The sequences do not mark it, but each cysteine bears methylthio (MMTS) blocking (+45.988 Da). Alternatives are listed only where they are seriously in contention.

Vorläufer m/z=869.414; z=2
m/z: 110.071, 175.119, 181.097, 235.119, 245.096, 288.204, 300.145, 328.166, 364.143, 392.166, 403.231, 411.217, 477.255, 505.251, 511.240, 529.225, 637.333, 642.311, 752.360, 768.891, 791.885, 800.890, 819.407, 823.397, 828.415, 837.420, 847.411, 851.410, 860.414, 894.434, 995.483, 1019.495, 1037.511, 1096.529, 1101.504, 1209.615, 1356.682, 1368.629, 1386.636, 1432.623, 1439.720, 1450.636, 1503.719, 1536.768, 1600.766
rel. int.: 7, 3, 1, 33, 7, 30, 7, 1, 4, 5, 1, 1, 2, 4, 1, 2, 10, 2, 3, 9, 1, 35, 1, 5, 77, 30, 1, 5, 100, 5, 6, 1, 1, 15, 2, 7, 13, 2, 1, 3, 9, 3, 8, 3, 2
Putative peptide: HPM(ox)FITTAADAYDLR (very high, 99%)
Modified residues: oxidation on M3; Calculated monoisotopic mass: 1736.8192 Da; Intensity explained: 79%; Backbone bonds with an ion: 13 of 14; Measured neutral mass: 1736.813 Da; Residues the ladder does not order: A11-Y12
Ion assignments:
  175.119 y(1) +R
  288.204 y(2) +L
  403.231 y(3) +D
  637.333 y(5) +AY
  752.360 y(6) +D
  823.397 y(7) +A
  894.434 y(8) +A
  995.483 y(9) +T
  1096.529 y(10) +T
  1209.615 y(11) +I
  1356.682 y(12) +F
  1503.719 y(13) +M(ox)
  1600.766 y(14) +P
  800.890 y(14)^2
  235.119 b(2) +HP
  529.225 b(4) +M(ox)F
  642.311 b(5) +I
  1101.504 b(10)
  1450.636 b(13) +AYD
  1439.720 y(13)-64
  1536.768 y(14)-64
  768.891 y(14)-64^2
  791.885 y(14)-18^2
  364.143 b(3)-18
  1037.511 b(10)-64
  1386.636 b(13)-64
  1432.623 b(13)-18
  837.420 p-64^2
  860.414 p-18^2
  245.096 int(PM(ox))
  392.166 int(PM(ox)F)
  505.251 int(PM(ox)FI)
  110.071 imm. H

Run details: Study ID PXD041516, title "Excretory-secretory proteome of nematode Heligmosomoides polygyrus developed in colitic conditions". The sample comes from Heligmosomoides polygyrus bakeri. The sample: material: excretory-secretory products; time: L4 stage (6 days post infection). Peptides were generated by digestion with trypsin. Mass spectrometer used: LTQ Orbitrap Elite.